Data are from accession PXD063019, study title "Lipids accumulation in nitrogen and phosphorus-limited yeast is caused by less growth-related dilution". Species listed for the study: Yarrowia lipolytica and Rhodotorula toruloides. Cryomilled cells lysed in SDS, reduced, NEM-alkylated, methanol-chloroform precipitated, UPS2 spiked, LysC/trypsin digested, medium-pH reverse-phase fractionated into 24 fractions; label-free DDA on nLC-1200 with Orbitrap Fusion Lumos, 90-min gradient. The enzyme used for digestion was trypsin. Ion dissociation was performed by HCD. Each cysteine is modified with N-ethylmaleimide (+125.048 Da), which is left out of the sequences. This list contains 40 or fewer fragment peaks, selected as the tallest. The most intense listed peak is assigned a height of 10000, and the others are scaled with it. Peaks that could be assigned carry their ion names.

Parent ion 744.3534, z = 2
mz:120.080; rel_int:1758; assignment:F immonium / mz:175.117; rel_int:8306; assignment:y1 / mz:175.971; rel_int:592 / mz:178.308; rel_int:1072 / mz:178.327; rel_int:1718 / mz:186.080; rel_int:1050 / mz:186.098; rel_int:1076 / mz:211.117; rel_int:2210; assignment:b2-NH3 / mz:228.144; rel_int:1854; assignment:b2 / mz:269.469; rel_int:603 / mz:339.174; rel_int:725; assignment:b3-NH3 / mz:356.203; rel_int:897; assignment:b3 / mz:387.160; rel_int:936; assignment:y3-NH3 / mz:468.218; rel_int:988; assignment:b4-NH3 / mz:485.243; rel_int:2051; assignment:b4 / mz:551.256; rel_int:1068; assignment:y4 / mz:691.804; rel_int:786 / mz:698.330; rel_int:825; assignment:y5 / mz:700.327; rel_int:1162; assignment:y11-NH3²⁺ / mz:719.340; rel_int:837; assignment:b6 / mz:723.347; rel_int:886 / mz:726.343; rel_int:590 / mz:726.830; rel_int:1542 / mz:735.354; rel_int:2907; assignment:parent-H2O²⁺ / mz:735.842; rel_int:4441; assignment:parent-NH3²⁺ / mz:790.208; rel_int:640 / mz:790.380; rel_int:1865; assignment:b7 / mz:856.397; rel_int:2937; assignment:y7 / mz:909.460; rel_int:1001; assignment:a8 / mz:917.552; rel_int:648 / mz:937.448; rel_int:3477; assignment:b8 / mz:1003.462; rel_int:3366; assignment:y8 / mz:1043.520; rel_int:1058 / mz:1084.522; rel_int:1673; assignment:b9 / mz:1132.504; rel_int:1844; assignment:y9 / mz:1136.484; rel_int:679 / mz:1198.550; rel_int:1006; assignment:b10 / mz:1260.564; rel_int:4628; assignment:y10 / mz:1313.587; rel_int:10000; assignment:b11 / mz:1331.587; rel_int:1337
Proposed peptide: ARQEFSAFFNDR
Confidence: 99%
Modified residues: none
Elemental formula: C66H94N20O20
Calculated monoisotopic mass: 1486.6953 Da
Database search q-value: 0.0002
Neutral mass: 1486.692 Da
Order not shown by the fragments: A1-R2